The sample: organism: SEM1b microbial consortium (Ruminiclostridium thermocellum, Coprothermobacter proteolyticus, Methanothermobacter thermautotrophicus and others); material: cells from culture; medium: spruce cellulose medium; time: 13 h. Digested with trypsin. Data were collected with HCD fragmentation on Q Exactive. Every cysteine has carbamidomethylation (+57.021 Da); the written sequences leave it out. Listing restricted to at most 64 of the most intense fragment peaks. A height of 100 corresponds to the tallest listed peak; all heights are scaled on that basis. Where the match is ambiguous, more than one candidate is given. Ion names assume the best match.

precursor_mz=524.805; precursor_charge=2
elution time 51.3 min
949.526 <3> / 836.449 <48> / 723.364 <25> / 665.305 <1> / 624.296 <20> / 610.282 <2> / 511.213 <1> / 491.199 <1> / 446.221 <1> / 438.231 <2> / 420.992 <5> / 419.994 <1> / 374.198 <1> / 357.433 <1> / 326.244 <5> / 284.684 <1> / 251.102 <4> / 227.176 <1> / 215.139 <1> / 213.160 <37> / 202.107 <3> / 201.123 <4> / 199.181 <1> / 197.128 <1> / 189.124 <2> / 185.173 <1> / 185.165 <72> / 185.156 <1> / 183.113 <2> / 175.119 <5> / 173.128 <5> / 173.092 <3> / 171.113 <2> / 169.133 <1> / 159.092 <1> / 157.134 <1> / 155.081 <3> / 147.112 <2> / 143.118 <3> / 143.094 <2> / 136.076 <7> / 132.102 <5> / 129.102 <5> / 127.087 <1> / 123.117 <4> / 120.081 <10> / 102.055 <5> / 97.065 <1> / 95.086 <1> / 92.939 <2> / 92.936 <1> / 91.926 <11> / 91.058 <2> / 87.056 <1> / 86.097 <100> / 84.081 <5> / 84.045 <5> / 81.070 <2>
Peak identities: 84.081 [K-NH3 immonium], 86.097 [L/I immonium], 129.102 [y1-H2O], 136.076 [Y immonium], 147.112 [y1], 185.165 [a2], 199.181 [IL-CO internal], 213.160 [b2], 227.176 [IL internal], 326.244 [b3], 610.282 [y6], 723.364 [y7], 836.449 [y8], 949.526 [y9]
Top hit: VILIAGGYDK
Posterior probability: 0.90
Elemental formula: C49H81N11O14 | Bond coverage: 5 of 9 | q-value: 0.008 | Measured neutral mass: 1047.595 Da